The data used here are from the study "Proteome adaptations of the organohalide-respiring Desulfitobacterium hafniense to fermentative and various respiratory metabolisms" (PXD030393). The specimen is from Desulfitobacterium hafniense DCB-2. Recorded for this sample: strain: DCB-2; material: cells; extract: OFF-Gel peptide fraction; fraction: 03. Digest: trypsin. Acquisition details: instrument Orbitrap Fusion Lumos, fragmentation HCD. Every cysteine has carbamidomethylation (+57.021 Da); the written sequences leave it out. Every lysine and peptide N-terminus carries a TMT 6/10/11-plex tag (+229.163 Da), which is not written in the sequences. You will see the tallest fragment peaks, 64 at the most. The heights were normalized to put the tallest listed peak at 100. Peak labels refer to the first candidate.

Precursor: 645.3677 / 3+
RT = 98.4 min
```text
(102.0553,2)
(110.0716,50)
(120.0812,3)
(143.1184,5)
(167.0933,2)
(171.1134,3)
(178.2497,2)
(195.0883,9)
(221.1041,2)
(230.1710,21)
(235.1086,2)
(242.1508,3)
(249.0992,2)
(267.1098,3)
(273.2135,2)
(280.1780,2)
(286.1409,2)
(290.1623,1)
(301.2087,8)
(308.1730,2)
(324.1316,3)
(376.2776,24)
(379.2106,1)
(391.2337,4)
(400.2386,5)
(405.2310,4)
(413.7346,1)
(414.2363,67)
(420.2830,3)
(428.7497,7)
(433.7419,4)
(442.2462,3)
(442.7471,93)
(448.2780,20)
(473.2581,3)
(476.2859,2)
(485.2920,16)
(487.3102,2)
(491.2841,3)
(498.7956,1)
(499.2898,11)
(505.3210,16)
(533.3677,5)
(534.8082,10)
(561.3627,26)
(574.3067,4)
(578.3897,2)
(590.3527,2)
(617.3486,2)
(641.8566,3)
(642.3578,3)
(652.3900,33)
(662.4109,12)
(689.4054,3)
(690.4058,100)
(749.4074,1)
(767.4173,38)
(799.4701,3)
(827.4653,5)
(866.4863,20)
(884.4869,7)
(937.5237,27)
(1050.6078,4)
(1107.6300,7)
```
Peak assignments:
102.0553 → Imm-E
110.0716 → Imm-H
120.0812 → Imm-F
143.1184 → GI-CO internal
167.0933 → HG-CO internal
171.1134 → GI internal
195.0883 → HG internal
230.1710 → cleaved tag
242.1508 → GIA internal
249.0992 → EH-H2O internal
267.1098 → EH internal
273.2135 → a1
286.1409 → AVD internal
301.2087 → b1
308.1730 → HGI internal
324.1316 → EHG internal
376.2776 → y1
379.2106 → HGIA internal
405.2310 → b5-H2O++
414.2363 → b5++
420.2830 → a2
433.7419 → y5++
442.7471 → b6++
448.2780 → b2
487.3102 → y2-H2O
499.2898 → b7++
505.3210 → y2
533.3677 → a3
534.8082 → b8++
561.3627 → b3
641.8566 → b10++
642.3578 → b10++ iso1
652.3900 → y3
662.4109 → a4
690.4058 → b4
749.4074 → y4-H2O
767.4173 → y4
799.4701 → a5
827.4653 → b5
866.4863 → y5
884.4869 → b6
937.5237 → y6
1050.6078 → y7
1107.6300 → y8
Proposed peptides:
  AFLEHGIAVDFEK [99%]
Modifications: only the fixed ones; Formula: C85[13C]8H142N18[15N]2O24; Calculated mass: 1933.0715 Da; Bonds covered: 12 of 12; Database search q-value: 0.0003; Order not shown by the fragments: none